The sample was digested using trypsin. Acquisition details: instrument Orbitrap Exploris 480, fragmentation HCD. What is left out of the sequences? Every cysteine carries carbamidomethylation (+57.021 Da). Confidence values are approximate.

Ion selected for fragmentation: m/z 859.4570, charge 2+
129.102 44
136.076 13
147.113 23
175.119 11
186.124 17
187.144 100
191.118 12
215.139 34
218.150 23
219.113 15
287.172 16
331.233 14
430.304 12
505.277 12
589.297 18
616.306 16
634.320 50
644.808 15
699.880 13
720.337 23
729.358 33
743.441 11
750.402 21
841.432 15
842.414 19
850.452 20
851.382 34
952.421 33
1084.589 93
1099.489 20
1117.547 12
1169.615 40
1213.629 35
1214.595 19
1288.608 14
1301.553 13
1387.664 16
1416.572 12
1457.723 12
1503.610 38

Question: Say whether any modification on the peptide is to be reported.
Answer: No, none to report.

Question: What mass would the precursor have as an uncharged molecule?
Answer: Result 1716.899 Da; calc: (m/z − 1.00728) × 2.

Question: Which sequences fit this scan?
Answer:
1. AFTGKEPEEALDVIAK 0.99

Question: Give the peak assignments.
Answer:
- 147.113: y1
- 218.150: y2
- 331.233: y3
- 430.304: y4
- 1084.589: y10
- 1213.629: y11
- 699.880: y13++
- 750.402: y14++
- 219.113: b2
- 505.277: b5
- 634.320: b6
- 1288.608: b12
- 644.808: b12++
- 1387.664: b13
- 129.102: y1-H2O
- 616.306: b6-H2O
- 191.118: a2
- 850.452: parent-H2O++
- 186.124: internal GK
- 287.172: internal TGK
Probable co-eluting peptide: TLSDSDFTMMNAQEK/2 at m/z 859.37, with b2 215.139, y5 589.297, y6 720.337, y8 952.421, y9 1099.489, y11 1301.553, y12 1416.572, y13 1503.610